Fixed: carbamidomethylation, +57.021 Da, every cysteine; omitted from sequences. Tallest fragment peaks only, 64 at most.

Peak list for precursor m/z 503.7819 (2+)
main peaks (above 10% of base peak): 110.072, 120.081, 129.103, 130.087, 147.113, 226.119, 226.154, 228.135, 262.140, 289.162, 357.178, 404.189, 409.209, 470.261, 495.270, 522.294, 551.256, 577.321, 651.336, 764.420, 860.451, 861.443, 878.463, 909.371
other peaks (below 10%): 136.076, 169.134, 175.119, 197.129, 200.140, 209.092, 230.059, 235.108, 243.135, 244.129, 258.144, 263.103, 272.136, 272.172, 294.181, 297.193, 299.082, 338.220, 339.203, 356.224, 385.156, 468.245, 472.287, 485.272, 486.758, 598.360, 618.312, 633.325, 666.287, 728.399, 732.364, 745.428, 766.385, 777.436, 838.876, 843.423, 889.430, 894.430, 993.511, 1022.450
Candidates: {"KNIELFDK": "99%"}
Chemical formula: C46H75N11O14; Precursor mass error: -0.2 ppm; Explained intensity: 70%; Bond coverage: 7 of 7; Neutral mass: 1005.549 Da
Peak labels: 120.081 imm F, 129.103 y1-H2O, 130.087 y1-NH3, 147.113 y1, 200.140 internal NI-CO, 226.119 b2-NH3, 228.135 internal NI, 235.108 internal FD-CO, 243.135 internal IE, 244.129 y2-H2O, 262.140 y2, 263.103 internal FD, 338.220 b3-H2O, 339.203 b3-NH3, 357.178 internal NIE, 409.209 y3, 468.245 b4-NH3, 470.261 internal NIEL, 485.272 b4, 495.270 p-NH3++, 522.294 y4, 598.360 b5, 633.325 y5-H2O, 651.336 y5, 728.399 b6-NH3, 745.428 b6, 764.420 y6, 843.423 b7-NH3, 860.451 b7, 861.443 y7-NH3, 878.463 y7

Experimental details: The sample is from Homo sapiens. Fragmentation | HCD.